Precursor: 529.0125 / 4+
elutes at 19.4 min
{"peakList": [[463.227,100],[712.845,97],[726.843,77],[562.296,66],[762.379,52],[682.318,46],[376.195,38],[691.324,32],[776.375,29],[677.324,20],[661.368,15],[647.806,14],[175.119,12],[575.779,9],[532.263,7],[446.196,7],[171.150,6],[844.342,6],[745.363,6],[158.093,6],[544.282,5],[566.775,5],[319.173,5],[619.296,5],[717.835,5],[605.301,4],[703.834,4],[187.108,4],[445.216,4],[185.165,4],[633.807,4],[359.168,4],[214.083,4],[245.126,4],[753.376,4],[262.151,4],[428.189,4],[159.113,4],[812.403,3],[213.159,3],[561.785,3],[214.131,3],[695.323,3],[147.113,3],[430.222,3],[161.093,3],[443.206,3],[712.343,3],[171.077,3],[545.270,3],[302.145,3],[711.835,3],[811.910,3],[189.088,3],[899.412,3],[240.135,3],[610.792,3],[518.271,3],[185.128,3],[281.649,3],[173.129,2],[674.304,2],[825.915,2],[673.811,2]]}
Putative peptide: GRGGGGGGFRGFSSGSAVVSGGSR (99%)
Calculated mass: 2112.0209 Da
Matched intensity: 66%
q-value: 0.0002
Residues the ladder does not order: G1-R2, G3-R10, G11-F12
Fragment annotation:
ion	m/z
y1-17	158.093
internal VS-28	159.113
y1	175.119
internal VS	187.108
b2	214.131
y2-17	245.126
y2	262.151
y6(2+)	281.649
y3-17	302.145
y3	319.173
y4-17	359.168
y4	376.195
b10(2+)	430.222
y5-18	445.216
y5-17	446.196
y5	463.227
b12(2+)	532.263
y6-18	544.282
y6-17	545.270
y6	562.296
b13-18(2+)	566.775
b13(2+)	575.779
b14(2+)	619.296
b15(2+)	647.806
y7	661.368
b16-18(2+)	682.318
b16(2+)	691.324
b17-18(2+)	717.835
b17(2+)	726.843
b18(2+)	776.375
b19(2+)	825.915

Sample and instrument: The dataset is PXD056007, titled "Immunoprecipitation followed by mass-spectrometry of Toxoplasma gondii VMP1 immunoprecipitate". Sample species: Toxoplasma gondii RH. Recorded for this sample: strain: RH TIR1; material: tachyzoites grown in human foreskin fibroblasts; genotype: VMP1 auxin-inducible degron, HA-tagged; treatment: no auxin (IAA); time: 48 h post-infection; extract: anti-HA immunoprecipitate. Digested with trypsin. Instrument used: Q Exactive HF. Fragmentation used: HCD.